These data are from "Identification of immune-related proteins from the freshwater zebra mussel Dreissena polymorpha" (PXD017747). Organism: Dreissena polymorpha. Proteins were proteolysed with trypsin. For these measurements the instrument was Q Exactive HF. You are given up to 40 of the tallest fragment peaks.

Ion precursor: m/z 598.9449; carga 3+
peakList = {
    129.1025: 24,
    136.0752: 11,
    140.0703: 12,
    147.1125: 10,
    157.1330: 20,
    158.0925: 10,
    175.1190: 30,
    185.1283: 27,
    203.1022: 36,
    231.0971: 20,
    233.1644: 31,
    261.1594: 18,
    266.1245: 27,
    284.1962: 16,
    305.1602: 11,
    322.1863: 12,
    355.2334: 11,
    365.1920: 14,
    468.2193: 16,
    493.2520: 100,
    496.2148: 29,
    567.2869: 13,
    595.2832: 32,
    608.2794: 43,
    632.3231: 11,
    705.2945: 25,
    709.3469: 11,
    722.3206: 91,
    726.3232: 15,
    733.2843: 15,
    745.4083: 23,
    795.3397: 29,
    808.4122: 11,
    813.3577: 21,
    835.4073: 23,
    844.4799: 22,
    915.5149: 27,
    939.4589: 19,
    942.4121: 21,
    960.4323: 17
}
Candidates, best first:
- TEAGHVMSFLNDGNFR (confidence 99%)
Modifications: none
Calculated monoisotopic mass: 1793.8155 Da
Precursor mass error: -1.5 ppm
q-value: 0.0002
Neutral mass: 1793.813 Da
Residues the ladder does not order: T1-E2, A3-H5, G13-N14
Matched peaks:
- 175.1190: y(1)
- 322.1863: y(2)
- 493.2520: y(4)
- 608.2794: y(5)
- 722.3206: y(6)
- 835.4073: y(7)
- 231.0971: b(2)
- 496.2148: b(5)
- 595.2832: b(6)
- 726.3232: b(7)
- 813.3577: b(8)
- 960.4323: b(9)
- 158.0925: y(1)-NH3
- 305.1602: y(2)-NH3
- 705.2945: y(6)-NH3
- 795.3397: b(8)-H2O
- 942.4121: b(9)-H2O
- 203.1022: a(2)
- 468.2193: a(5)
- 567.2869: a(6)
- 233.1644: internal FL-CO
- 261.1594: internal FL
- 266.1245: internal AGH
- 365.1920: internal AGHV